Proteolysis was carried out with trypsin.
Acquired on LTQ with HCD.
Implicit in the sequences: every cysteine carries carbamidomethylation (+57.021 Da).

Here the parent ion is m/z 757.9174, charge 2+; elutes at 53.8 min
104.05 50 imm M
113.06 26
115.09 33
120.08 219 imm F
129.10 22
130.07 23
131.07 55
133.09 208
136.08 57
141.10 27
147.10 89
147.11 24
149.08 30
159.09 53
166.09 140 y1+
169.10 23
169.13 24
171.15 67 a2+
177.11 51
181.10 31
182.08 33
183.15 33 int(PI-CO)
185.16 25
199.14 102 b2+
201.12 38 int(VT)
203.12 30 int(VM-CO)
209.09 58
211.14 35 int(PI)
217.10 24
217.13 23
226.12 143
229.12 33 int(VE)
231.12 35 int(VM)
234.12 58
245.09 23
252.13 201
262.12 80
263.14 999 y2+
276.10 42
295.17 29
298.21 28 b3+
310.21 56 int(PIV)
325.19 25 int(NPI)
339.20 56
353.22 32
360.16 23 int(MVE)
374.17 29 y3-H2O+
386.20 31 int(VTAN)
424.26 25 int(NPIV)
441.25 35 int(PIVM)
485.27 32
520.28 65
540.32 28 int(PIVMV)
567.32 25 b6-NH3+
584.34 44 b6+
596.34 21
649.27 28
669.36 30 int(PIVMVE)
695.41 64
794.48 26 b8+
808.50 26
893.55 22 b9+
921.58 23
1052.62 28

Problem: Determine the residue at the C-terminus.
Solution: F, that is, phenylalanine.

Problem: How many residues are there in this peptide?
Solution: Its length is 14 residues.

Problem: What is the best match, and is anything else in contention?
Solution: VVVTANPIVMVEPF
Probability: 99%
Other candidates: none

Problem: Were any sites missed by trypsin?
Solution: It has none.

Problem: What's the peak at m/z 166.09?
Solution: m/z 166.09: y1+, the last residue (F), charge 1+.

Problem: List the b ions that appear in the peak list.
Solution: b2, b3, b6, b8 and b9.

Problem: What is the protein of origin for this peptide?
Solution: Glycerol-3-phosphate 2-O-acyltransferase 4 (GPAT4, Q9LMM0), residues 126 to 139.